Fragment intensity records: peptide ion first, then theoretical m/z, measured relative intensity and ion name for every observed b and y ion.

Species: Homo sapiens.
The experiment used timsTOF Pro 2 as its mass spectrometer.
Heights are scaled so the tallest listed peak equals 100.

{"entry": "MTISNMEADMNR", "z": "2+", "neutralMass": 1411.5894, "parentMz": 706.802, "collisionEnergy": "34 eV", "peak_list": [[735.309, 100, "y6"], [980.392, 83, "y8"], [1067.424, 64, "y9"], [606.266, 62, "y5"], [866.349, 62, "y7"], [289.162, 54, "y2"], [535.229, 52, "y4"], [420.202, 46, "y3"], [433.212, 35, "b4"], [807.338, 30, "b7"], [1180.509, 22, "y10"], [547.254, 21, "b5"], [233.095, 20, "b2"], [346.180, 20, "b3"], [678.295, 18, "b6"], [878.375, 8, "b8"], [1281.556, 5, "y11"]]}

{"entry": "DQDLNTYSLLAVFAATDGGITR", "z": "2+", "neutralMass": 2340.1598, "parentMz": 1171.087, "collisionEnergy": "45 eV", "peak_list": [[1107.579, 100, "y11"], [1008.511, 84, "y10"], [1291.700, 71, "y13"], [719.368, 69, "y7"], [1163.558, 67, "b10"], [861.442, 60, "y9"], [618.321, 53, "y6"], [1333.663, 53, "b12"], [586.247, 51, "b5"], [790.405, 49, "y8"], [937.390, 35, "b8"], [1050.474, 29, "b9"], [1234.595, 19, "b11"], [850.358, 13, "b7"]]}

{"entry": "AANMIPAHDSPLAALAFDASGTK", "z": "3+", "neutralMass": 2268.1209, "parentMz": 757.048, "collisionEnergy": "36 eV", "peak_list": [[796.384, 100, "y8"], [725.346, 77, "y7"], [680.838, 72, "b14²⁺"], [884.947, 66, "y18²⁺"], [980.505, 59, "y10"], [645.319, 59, "b13²⁺"], [909.468, 47, "y9"], [455.237, 28, "y9²⁺"], [257.124, 27, "b3"], [609.800, 27, "b12²⁺"], [578.278, 24, "y6"], [1051.542, 24, "y11"], [1008.457, 23, "b10"], [1218.594, 22, "b12"], [504.732, 19, "b10²⁺"], [388.165, 19, "b4"], [941.489, 18, "y19²⁺"], [631.343, 17, "y13²⁺"], [737.380, 17, "b15²⁺"], [1007.009, 17, "y20²⁺"], [463.251, 16, "y5"], [392.214, 16, "y4"], [501.249, 15, "b5"], [836.420, 15, "y17²⁺"], [1099.549, 15, "y22²⁺"], [921.425, 14, "b9"], [553.258, 14, "b11²⁺"], [674.859, 14, "y14²⁺"], [800.902, 14, "y16²⁺"], [1062.015, 12, "b22²⁺"], [305.182, 10, "y3"], [772.898, 10, "b16²⁺"], [1064.031, 10, "y21²⁺"], [1289.631, 10, "b13"], [1360.668, 9, "b14"], [1164.626, 6, "y12"], [1261.679, 5, "y13"], [806.398, 3, "b8"], [1105.510, 2, "b11"]]}

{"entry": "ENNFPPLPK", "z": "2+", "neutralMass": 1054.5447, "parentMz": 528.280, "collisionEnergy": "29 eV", "peak_list": [[551.355, 100, "y5"], [812.466, 63, "y7"], [454.302, 53, "y4"], [698.424, 51, "y6"], [812.394, 47, "b7"], [357.250, 21, "y3"]]}